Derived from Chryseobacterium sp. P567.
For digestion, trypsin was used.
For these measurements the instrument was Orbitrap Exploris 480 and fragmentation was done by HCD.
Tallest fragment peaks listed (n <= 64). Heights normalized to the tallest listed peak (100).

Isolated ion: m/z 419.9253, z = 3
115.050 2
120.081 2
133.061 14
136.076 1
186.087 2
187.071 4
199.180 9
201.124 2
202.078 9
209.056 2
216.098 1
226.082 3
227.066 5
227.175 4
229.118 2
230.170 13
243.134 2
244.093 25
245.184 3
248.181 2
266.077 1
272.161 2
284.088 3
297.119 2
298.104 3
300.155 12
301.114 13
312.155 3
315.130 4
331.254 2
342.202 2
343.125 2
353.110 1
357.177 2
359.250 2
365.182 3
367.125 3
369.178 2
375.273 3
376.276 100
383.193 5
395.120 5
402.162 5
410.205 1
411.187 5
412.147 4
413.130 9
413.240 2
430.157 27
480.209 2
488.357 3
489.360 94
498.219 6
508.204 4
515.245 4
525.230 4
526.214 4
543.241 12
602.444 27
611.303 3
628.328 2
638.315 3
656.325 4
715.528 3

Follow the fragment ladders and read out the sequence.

Precursor at m/z 419.9253 and 3+, hence neutral mass 1256.754 Da.

From a start of water plus a proton (19.018), the y ions read from the C-terminal end:
y1 376.276: +357.258 = K(+229.16)
y2 489.360: +113.084 = L/I
y3 602.444: +113.084 = L/I
y4 715.528: +113.084 = L/I
MH+ exceeds the last y ion by 542.23, corresponding to an unassigned stretch

We read the b series from the N-terminus, starting from a proton (1.007):
b2 244.093: +243.086 = possibly D + Q, or E + N, or G + W (order not shown)
b3 301.114: +57.021 = G
b4 430.157: +129.043 = E
b5 543.241: +113.084 = L/I
b6 656.325: +113.084 = L/I
From the final b ion to the full peptide (MH+, water subtracted): 583.43 = an unassigned stretch

Partial sequence: [gap 243.086]GELLLLK[+229.1629]. Mass does not tell L from I, so L stands for either.

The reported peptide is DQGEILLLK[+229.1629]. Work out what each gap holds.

243.086 = DQ (calculated 243.086)
Peptide mass: 1256.754 Da (calculated).

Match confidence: almost certain
Identified fragments:
186.087,QG internal
187.071,GE internal
199.180,IL-CO internal
216.098,a2
226.082,b2-H2O
227.066,b2-NH3
227.175,IL internal
230.170,whole tag
243.134,EI internal
244.093,b2
245.184,y2++
284.088,b3-NH3
297.119,QGE-H2O internal
300.155,GEI internal
301.114,b3
315.130,QGE internal
359.250,y1-NH3
376.276,y1
402.162,a4
412.147,b4-H2O
413.130,b4-NH3
413.240,GEIL internal
430.157,b4
489.360,y2
515.245,a5
525.230,b5-H2O
526.214,b5-NH3
543.241,b5
602.444,y3
628.328,a6
638.315,b6-H2O
656.325,b6
715.528,y4